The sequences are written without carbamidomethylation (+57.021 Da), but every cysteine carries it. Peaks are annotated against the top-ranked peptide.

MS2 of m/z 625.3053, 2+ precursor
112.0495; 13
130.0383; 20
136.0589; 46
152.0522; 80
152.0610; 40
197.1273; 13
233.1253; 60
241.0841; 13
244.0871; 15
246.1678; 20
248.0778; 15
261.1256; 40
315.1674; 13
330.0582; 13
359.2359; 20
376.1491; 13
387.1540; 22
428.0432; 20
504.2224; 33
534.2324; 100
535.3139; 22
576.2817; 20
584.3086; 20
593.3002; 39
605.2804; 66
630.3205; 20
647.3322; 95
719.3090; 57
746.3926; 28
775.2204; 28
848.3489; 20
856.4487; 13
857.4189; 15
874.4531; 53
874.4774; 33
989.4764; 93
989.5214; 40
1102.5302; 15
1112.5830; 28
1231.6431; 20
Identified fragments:
- 197.1273: b2-64
- 261.1256: b2
- 359.2359: y3
- 376.1491: b3
- 593.3002: parent-64^2+
- 647.3322: y5
- 746.3926: y6
- 857.4189: y7-17
- 874.4531: y7
- 989.4764: y8
Best match: M(ox)LDQVCQLAR (prob. 0.99)
Modified residues: oxidation on M1 | Elemental formula: C50H88N16O17S2 | Cleavages seen: 5 of 9 | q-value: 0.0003 | Protein: 3'(2'),5'-bisphosphate nucleotidase CysQ (cysQ, Q8XCG6) | Precursor neutral mass: 1248.596 Da

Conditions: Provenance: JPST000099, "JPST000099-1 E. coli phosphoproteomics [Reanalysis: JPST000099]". In terms of species, the sample is from Escherichia coli. Sample details: extract: phosphopeptide enrichment. For digestion, trypsin was used. Recorded on TripleTOF 5600.